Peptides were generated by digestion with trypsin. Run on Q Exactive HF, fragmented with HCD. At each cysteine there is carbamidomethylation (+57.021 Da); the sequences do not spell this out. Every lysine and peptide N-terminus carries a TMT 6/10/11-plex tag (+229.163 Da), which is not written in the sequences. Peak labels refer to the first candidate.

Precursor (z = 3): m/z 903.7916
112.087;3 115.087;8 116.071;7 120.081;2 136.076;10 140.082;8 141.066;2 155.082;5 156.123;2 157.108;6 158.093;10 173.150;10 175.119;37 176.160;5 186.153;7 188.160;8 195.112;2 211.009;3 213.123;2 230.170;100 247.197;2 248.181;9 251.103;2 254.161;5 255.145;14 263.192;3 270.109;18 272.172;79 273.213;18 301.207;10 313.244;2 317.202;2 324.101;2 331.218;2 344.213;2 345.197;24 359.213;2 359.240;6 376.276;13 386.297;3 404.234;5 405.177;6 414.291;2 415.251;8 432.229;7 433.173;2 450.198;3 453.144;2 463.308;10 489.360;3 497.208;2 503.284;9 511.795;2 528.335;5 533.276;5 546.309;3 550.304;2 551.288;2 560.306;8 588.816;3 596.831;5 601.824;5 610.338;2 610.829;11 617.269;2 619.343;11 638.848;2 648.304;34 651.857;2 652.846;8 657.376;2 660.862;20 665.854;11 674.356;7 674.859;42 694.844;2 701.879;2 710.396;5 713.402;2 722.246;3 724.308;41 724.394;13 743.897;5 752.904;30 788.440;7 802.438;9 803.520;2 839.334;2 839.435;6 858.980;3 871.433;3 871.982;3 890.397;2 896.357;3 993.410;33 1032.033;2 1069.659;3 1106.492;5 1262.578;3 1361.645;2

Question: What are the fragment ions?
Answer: y1 175.119; y2 272.172; y5 724.308; y6 839.334; y7 896.357; y8 993.410; y8^2+ 497.208; y9 1106.492; y11 1262.578; y12 1361.645; b1 345.197; b2 432.229; b3 533.276; b4 648.304; b5^2+ 503.284; b6^2+ 560.306; b7^2+ 610.829; b8^2+ 674.859; b9^2+ 724.394; b10^2+ 752.904; b11^2+ 802.438; b12^2+ 858.980; y1-H2O 157.108; y1-NH3 158.093; y2-H2O 254.161; y2-NH3 255.145; b7-H2O^2+ 601.824; b8-H2O^2+ 665.854; b10-H2O^2+ 743.897; a1 317.202; a2 404.234; int(PG) 155.082; int(PGD) 270.109; int(YC) 324.101; int(PGDY) 433.173; int(YCE) 453.144; int(PGDYCE) 722.246; imm. R-NH3 112.087; imm. Y 136.076; tag ion 230.170

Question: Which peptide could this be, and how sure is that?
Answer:
  DSTDKNTQVGVLPGDYCEPR	very high

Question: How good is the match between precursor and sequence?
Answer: Theoretical m/z 903.7900; mass error +1.8 ppm.

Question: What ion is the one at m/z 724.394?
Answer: Peak m/z 724.394 -> b9^2+: the first 9 residues (DSTDKNTQV), charge 2+.